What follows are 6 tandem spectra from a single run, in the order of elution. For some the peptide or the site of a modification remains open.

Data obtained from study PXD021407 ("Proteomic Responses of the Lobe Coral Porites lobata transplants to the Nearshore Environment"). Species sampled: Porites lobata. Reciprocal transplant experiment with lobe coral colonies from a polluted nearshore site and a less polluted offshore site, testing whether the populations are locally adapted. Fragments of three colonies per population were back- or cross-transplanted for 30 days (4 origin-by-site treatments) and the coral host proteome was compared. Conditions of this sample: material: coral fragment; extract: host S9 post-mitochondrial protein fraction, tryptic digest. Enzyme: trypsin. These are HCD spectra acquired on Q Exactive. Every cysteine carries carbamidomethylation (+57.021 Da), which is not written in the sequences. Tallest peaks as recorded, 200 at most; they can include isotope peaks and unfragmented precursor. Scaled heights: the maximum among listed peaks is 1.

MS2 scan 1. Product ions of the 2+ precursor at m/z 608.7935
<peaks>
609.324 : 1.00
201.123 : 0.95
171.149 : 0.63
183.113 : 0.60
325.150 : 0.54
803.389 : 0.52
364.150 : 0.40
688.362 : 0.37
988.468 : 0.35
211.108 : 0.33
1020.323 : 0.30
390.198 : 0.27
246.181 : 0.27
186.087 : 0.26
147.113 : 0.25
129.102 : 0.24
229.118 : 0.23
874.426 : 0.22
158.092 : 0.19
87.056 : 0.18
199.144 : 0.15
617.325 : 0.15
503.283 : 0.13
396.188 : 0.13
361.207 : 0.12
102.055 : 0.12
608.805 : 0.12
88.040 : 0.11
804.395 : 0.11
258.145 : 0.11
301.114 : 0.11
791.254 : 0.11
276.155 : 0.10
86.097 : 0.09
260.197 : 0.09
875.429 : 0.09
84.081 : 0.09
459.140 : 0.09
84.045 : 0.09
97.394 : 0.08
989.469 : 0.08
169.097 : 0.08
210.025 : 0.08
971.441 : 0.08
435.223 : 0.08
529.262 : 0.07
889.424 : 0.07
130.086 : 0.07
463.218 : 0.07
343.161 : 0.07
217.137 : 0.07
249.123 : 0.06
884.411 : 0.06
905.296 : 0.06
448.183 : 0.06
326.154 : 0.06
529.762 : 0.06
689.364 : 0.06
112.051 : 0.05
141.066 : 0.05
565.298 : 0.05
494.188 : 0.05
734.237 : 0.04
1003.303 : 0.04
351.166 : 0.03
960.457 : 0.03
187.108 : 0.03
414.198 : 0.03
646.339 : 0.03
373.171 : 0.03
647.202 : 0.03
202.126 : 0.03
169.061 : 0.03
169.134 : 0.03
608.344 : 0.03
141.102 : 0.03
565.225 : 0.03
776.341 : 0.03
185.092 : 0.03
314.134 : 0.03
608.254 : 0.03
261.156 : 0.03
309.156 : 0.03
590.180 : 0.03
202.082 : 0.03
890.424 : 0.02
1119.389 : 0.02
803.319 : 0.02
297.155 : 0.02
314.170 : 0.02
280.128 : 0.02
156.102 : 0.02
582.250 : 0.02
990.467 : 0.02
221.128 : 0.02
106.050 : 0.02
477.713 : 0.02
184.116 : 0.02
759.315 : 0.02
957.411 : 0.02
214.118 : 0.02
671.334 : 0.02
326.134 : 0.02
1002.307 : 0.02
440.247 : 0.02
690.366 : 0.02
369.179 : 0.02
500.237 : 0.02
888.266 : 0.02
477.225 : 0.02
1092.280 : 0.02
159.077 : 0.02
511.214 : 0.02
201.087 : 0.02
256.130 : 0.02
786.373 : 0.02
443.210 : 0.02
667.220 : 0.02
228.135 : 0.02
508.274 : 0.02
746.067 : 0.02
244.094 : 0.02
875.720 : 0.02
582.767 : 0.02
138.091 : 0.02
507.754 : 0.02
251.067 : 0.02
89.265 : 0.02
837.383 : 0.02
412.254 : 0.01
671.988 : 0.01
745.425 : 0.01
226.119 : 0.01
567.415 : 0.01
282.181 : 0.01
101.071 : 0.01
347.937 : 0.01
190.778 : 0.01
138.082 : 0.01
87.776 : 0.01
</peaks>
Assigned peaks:
* 147.113 = y1
* 276.155 = y2
* 390.198 = y3
* 503.283 = y4
* 617.325 = y5
* 688.362 = y6
* 803.389 = y7
* 874.426 = y8
* 988.468 = y9
* 229.118 = b2
* 343.161 = b3
* 414.198 = b4
* 129.102 = y1-H2O
* 130.086 = y1-NH3
* 258.145 = y2-H2O
* 373.171 = y3-NH3
* 671.334 = y6-NH3
* 971.441 = y9-NH3
* 211.108 = b2-H2O
* 325.150 = b3-H2O
* 326.134 = b3-NH3
* 396.188 = b4-H2O
* 511.214 = b5-H2O
* 582.250 = b6-H2O
* 102.055 = a1
* 201.123 = a2
* 158.092 = internal NA-CO
* 186.087 = internal NA
* 214.118 = internal VN
* 228.135 = internal NL
* 244.094 = internal NE
* 301.114 = internal NAD
* 84.045 = imm E-H2O
* 84.081 = imm K-NH3
* 86.097 = imm L/I
* 87.056 = imm N
* 88.040 = imm D
* 202.126 = a2 isotope
* 326.154 = b3-H2O isotope
* 689.364 = y6 isotope
* 690.366 = y6 2nd isotope
* 804.395 = y7 isotope
* 875.429 = y8 isotope
* 989.469 = y9 isotope
* 990.467 = y9 2nd isotope
Proposed peptide: EVNADANLNEK, 99%

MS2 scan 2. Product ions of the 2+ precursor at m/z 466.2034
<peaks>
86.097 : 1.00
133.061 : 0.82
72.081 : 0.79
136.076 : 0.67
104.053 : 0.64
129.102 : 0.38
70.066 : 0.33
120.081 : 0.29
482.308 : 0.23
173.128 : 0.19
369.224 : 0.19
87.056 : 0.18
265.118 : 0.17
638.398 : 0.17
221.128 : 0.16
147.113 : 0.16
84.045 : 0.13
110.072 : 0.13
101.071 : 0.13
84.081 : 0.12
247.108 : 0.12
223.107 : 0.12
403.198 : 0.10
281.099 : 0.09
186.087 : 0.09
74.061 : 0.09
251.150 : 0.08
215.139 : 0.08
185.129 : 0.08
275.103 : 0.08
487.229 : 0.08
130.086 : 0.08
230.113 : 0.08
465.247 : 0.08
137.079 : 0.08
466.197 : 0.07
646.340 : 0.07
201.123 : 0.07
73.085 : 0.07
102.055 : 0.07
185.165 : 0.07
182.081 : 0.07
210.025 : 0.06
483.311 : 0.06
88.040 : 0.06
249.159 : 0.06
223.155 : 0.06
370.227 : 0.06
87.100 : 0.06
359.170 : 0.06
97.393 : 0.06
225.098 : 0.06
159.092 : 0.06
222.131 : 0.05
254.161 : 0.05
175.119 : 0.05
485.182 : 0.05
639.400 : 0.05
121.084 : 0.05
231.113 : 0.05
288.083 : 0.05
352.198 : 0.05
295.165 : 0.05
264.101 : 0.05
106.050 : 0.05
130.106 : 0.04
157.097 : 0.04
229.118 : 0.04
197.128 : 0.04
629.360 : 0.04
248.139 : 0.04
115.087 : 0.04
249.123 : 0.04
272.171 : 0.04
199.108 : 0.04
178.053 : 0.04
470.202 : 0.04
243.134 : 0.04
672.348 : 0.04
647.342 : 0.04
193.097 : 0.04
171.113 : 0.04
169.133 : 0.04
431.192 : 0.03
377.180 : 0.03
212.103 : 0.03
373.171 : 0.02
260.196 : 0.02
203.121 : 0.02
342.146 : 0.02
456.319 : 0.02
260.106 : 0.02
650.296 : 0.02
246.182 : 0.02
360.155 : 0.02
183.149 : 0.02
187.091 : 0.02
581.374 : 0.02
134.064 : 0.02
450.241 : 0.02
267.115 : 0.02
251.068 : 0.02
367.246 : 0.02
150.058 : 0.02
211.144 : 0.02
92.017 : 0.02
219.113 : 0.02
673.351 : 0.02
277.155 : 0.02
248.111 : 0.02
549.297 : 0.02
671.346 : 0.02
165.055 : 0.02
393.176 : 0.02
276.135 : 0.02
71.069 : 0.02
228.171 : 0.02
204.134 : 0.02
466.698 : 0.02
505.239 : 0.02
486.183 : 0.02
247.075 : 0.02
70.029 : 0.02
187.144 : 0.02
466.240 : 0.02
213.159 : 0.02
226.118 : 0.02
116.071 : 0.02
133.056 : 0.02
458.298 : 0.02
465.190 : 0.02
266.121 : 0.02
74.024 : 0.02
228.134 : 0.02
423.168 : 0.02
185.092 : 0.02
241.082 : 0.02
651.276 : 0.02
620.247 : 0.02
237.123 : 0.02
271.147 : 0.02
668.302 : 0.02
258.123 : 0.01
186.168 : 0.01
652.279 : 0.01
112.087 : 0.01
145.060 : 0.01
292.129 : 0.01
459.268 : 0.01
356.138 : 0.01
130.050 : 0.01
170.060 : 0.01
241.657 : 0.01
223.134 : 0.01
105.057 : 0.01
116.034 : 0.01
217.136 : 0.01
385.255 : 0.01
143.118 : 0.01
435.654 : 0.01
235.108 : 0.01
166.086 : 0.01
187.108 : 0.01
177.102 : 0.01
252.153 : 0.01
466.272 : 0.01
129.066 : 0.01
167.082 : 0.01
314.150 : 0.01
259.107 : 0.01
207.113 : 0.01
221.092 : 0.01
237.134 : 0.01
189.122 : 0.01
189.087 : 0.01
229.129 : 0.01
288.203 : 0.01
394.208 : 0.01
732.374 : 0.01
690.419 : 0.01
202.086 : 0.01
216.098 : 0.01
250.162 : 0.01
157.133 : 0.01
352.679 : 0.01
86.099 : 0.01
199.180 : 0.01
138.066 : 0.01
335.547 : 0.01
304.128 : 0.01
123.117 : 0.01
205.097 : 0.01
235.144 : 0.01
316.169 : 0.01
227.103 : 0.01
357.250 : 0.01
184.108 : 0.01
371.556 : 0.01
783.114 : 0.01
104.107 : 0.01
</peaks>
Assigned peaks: no assignments
Proposed peptide: unidentified

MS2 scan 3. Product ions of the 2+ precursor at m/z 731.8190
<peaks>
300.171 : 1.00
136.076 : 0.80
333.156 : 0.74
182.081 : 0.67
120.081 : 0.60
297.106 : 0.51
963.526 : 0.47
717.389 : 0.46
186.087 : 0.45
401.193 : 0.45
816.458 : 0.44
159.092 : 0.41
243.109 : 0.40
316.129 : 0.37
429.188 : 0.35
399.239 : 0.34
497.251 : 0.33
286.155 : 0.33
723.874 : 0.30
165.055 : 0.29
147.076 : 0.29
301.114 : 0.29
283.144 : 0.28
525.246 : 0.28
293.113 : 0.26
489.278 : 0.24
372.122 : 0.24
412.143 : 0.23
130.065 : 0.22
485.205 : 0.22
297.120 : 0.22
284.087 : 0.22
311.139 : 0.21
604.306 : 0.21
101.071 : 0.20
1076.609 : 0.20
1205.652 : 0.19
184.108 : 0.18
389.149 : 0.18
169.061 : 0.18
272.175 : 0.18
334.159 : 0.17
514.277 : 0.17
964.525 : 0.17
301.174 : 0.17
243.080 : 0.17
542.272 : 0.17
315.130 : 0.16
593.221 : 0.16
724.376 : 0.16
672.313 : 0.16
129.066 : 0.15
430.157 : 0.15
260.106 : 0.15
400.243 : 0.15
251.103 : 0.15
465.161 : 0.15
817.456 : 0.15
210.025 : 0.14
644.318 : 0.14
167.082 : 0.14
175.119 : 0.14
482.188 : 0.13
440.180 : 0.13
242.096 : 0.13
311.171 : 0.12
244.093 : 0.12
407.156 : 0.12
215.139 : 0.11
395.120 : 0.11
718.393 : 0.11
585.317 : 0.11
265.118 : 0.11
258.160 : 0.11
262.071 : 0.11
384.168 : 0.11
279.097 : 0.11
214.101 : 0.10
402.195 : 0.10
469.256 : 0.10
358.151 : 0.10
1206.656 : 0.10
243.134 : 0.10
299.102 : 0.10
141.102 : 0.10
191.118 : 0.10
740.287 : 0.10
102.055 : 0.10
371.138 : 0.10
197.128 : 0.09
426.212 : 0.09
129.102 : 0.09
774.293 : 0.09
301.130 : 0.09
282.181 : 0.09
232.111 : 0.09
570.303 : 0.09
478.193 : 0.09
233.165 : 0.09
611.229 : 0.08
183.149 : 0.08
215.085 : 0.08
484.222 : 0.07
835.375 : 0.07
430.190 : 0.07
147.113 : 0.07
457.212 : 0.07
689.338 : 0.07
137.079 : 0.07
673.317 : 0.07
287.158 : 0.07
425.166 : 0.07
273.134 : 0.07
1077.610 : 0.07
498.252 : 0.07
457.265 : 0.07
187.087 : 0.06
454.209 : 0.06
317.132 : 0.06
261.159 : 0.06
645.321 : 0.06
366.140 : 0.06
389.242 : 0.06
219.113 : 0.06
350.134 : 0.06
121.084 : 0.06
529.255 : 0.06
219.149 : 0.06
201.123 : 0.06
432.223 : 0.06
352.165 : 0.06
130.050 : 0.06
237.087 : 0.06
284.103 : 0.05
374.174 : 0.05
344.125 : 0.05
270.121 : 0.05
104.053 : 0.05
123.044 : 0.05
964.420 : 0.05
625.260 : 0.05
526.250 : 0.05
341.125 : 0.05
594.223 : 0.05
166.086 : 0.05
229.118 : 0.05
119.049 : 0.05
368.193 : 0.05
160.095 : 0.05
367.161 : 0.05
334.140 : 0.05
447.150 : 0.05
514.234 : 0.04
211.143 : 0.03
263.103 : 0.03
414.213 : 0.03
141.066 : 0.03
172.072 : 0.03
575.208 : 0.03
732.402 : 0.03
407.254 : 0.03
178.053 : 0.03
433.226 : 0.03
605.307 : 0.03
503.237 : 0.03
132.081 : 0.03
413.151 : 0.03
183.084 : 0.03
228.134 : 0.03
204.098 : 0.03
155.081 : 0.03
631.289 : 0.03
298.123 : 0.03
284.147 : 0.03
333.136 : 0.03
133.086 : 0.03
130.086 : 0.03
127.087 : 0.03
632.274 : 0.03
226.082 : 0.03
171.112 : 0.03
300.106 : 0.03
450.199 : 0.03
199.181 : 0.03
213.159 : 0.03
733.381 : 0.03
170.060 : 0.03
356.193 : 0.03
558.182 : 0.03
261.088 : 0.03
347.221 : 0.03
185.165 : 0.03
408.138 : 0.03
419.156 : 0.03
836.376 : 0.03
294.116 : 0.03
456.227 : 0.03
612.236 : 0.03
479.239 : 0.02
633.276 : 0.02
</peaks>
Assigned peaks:
* 182.081 = y1
* 297.106 = y2
* 425.166 = y3
* 482.188 = y4
* 611.229 = y5
* 774.293 = y6
* 129.066 = b2
* 243.109 = b3
* 429.188 = b4
* 542.272 = b5
* 689.338 = b6
* 279.097 = y2-H2O
* 407.156 = y3-H2O
* 408.138 = y3-NH3
* 465.161 = y4-NH3
* 593.221 = y5-H2O
* 226.082 = b3-NH3
* 525.246 = b5-NH3
* 672.313 = b6-NH3
* 835.375 = b7-NH3
* 964.420 = b8-NH3
* 101.071 = a2
* 401.193 = a4
* 514.277 = a5
* 297.120 = internal EGQ-H2O
* 301.114 = internal GQD
* 315.130 = internal EGQ
* 350.134 = internal YEG
* 358.151 = internal GNW
* 414.213 = internal NWI
* 430.157 = internal EGQD
* 440.180 = internal FYE
* 478.193 = internal YEGQ
* 102.055 = imm E
* 120.081 = imm F
* 136.076 = imm Y
* 159.092 = imm W
* 121.084 = imm F isotope
* 137.079 = imm Y isotope
* 160.095 = imm W isotope
* 183.084 = y1 isotope
* 298.123 = internal EGQ-H2O isotope
* 402.195 = a4 isotope
* 430.190 = b4 isotope
* 526.250 = b5-NH3 isotope
* 594.223 = y5-H2O isotope
* 612.236 = y5 isotope
* 673.317 = b6-NH3 isotope
* 836.376 = b7-NH3 isotope
Proposed peptide: AGNWIFYEGQDY, 99%

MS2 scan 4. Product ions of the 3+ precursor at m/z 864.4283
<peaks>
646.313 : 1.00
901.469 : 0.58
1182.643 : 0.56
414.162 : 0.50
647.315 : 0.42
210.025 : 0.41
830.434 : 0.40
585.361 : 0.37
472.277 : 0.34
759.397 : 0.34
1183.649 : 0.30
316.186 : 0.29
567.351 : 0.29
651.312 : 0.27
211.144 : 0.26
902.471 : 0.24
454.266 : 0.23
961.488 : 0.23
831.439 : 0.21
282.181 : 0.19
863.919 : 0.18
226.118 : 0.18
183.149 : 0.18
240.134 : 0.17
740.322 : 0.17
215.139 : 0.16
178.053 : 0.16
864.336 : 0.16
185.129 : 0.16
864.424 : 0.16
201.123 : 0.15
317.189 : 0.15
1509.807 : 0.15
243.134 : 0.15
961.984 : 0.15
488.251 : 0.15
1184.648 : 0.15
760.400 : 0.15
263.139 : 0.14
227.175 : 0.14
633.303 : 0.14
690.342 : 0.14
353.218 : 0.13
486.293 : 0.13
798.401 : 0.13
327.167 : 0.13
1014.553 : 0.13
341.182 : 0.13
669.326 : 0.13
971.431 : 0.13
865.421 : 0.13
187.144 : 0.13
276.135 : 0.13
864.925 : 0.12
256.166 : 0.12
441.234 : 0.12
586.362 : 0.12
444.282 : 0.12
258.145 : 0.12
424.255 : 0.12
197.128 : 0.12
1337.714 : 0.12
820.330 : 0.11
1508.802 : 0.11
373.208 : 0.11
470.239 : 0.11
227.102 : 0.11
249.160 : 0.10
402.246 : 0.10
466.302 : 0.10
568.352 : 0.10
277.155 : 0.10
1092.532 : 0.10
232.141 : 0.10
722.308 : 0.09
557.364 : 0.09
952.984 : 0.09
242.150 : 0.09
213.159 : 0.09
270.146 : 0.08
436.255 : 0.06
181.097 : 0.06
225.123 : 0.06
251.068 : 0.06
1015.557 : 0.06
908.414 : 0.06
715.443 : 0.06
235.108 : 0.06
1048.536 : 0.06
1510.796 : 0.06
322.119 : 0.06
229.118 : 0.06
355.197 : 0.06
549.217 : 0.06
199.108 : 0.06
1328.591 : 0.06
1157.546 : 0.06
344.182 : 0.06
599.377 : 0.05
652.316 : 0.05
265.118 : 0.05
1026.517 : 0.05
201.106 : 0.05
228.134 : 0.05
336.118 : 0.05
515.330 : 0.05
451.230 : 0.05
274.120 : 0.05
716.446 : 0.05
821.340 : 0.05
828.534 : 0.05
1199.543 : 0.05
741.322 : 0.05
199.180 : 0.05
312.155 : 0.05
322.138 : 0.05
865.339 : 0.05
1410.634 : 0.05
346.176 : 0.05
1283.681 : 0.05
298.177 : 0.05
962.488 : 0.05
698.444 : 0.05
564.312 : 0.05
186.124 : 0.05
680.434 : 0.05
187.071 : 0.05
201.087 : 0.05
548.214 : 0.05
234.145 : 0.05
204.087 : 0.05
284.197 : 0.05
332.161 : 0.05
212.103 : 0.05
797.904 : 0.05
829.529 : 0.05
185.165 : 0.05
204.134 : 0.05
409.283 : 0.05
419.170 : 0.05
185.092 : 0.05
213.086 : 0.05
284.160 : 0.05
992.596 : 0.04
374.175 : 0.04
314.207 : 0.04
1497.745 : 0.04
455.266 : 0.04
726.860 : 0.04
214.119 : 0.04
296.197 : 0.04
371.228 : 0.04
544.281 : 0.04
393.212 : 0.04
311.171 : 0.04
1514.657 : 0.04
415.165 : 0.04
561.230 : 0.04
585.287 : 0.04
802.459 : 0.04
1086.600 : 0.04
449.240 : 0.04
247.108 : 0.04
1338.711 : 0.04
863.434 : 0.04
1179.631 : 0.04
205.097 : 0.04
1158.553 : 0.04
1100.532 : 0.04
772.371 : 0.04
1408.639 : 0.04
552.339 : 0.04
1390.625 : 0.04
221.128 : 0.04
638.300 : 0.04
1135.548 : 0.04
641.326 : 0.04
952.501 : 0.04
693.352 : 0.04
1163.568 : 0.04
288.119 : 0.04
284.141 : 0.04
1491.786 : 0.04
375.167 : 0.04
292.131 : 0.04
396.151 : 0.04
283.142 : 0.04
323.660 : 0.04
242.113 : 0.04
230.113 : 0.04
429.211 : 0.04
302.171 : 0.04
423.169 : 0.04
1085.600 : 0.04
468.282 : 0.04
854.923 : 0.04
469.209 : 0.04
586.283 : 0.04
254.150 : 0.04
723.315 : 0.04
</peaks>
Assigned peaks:
* 646.313 = y5
* 323.660 = y5^2+
* 759.397 = y6
* 830.434 = y7
* 901.469 = y8
* 1014.553 = y9
* 1085.600 = y10
* 1182.643 = y11
* 1508.802 = y14
* 961.488 = y19^2+
* 258.145 = b3
* 669.326 = b6
* 1408.639 = b14
* 1491.786 = y14-NH3
* 240.134 = b3-H2O
* 651.312 = b6-H2O
* 1390.625 = b14-H2O
* 641.326 = a6
* 242.113 = internal PGS
* 256.166 = internal AIA
* 270.146 = internal TPA
* 282.181 = internal PAI
* 327.167 = internal PQT
* 346.176 = internal TFP
* 353.218 = internal PAIA
* 414.162 = internal PGSGD
* 424.255 = internal PAIAA
* 415.165 = internal PGSGD isotope
* 647.315 = y5 isotope
* 652.316 = b6-H2O isotope
* 760.400 = y6 isotope
* 831.439 = y7 isotope
* 902.471 = y8 isotope
* 961.984 = y19^2+ isotope
* 962.488 = y19^2+ 2nd isotope
* 1015.557 = y9 isotope
* 1086.600 = y10 isotope
* 1183.649 = y11 isotope
* 1184.648 = y11 2nd isotope
* 1509.807 = y14 isotope
Proposed peptide: GSLYTFPGSGDPQTPAIAALPGMWR via the M+1 peak, 90%

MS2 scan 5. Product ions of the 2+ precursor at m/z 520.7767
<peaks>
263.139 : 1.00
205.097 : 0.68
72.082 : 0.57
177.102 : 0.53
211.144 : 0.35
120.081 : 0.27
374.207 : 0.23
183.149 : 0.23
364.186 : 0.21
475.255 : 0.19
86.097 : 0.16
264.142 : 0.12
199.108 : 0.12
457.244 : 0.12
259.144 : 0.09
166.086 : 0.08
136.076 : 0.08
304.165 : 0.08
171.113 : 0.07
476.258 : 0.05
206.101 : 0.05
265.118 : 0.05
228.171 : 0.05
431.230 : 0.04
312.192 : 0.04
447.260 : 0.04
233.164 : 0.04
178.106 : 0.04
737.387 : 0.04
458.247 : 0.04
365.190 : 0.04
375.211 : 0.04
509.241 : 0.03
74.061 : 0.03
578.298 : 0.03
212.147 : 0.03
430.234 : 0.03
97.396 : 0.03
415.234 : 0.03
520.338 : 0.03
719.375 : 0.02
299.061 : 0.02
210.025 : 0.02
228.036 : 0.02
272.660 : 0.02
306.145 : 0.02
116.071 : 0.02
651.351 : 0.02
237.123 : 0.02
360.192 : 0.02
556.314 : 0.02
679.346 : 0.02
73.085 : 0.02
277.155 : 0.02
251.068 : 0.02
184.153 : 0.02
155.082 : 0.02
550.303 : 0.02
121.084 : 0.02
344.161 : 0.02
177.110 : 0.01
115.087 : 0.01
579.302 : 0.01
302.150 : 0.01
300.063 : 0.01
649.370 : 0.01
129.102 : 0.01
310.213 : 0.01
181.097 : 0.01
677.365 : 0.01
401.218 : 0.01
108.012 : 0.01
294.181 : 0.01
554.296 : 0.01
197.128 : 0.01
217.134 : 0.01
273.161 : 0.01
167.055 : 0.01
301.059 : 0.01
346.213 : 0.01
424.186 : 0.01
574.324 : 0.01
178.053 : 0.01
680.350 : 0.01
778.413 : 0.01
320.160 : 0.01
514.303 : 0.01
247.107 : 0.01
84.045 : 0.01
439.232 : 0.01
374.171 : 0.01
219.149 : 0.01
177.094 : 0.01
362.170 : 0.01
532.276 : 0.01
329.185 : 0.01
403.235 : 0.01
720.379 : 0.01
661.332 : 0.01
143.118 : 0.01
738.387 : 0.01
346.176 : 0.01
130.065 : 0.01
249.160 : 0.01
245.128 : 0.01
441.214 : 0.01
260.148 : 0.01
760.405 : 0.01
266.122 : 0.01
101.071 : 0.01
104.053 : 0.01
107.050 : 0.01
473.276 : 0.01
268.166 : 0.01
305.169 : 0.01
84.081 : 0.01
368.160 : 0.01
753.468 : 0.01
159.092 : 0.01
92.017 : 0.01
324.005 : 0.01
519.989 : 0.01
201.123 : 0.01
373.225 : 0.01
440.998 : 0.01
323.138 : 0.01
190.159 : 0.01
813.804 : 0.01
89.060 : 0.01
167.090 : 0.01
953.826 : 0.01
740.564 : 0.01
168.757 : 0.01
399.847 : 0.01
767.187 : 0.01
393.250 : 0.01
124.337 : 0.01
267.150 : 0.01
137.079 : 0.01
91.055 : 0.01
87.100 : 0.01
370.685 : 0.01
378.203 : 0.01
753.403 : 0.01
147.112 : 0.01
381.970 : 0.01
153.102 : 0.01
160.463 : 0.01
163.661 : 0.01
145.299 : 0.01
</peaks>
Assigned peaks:
* 166.086 = y1
* 263.139 = y2
* 364.186 = y3
* 737.387 = y6
* 205.097 = b2
* 304.165 = b3
* 401.218 = b4
* 514.303 = b5
* 677.365 = b6
* 778.413 = b7
* 245.128 = y2-H2O
* 346.176 = y3-H2O
* 509.241 = y4-H2O
* 719.375 = y6-H2O
* 760.405 = b7-H2O
* 177.102 = a2
* 373.225 = a4
* 649.370 = a6
* 171.113 = internal TP-CO
* 181.097 = internal TP-H2O
* 183.149 = internal PL-CO
* 197.128 = internal VP
* 199.108 = internal TP
* 211.144 = internal PL
* 237.123 = internal YT-CO
* 247.107 = internal YT-H2O
* 249.160 = internal LY-CO
* 265.118 = internal YT
* 277.155 = internal LY
* 310.213 = internal VPL
* 344.161 = internal YTP-H2O
* 360.192 = internal LYT-H2O
* 362.170 = internal YTP
* 374.207 = internal PLY
* 378.203 = internal LYT
* 473.276 = internal VPLY
* 475.255 = internal PLYT
* 72.082 = imm V
* 74.061 = imm T
* 86.097 = imm L/I
* 120.081 = imm F
* 136.076 = imm Y
* 73.085 = imm V isotope
* 87.100 = imm L/I isotope
* 121.084 = imm F isotope
* 137.079 = imm Y isotope
* 167.090 = y1 isotope
* 178.106 = a2 isotope
* 184.153 = internal PL-CO isotope
* 206.101 = b2 isotope
* 212.147 = internal PL isotope
* 264.142 = y2 isotope
* 266.122 = internal YT isotope
* 305.169 = b3 isotope
* 365.190 = y3 isotope
* 375.211 = internal PLY isotope
* 476.258 = internal PLYT isotope
* 720.379 = y6-H2O isotope
* 738.387 = y6 isotope
Proposed peptide: GFVPLYTPF, 95%

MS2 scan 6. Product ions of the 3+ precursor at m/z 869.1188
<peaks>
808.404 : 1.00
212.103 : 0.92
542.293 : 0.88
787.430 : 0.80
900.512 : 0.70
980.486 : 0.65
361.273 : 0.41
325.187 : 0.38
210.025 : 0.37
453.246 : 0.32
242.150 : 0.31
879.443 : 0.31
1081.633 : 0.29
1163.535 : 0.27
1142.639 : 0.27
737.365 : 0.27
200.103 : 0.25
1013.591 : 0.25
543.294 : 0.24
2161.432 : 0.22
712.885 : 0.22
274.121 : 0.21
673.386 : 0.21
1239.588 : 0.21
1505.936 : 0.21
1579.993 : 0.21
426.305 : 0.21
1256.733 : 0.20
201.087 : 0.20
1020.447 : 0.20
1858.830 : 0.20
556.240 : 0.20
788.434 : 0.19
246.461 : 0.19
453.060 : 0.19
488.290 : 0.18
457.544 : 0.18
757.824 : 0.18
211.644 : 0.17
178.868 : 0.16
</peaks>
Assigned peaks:
* 673.386 = y6
* 787.430 = y7
* 900.512 = y8
* 1013.591 = y9
* 1142.639 = y10
* 242.150 = b3
* 488.290 = b5
* 1163.535 = b11
* 712.885 = y12-NH3^2+
* 542.293 = internal WIEL
* 543.294 = internal WIEL isotope
* 788.434 = y7 isotope
Proposed peptide: GIAFVQDPDGYWIELLNGENLLK via the M+1 peak, 90%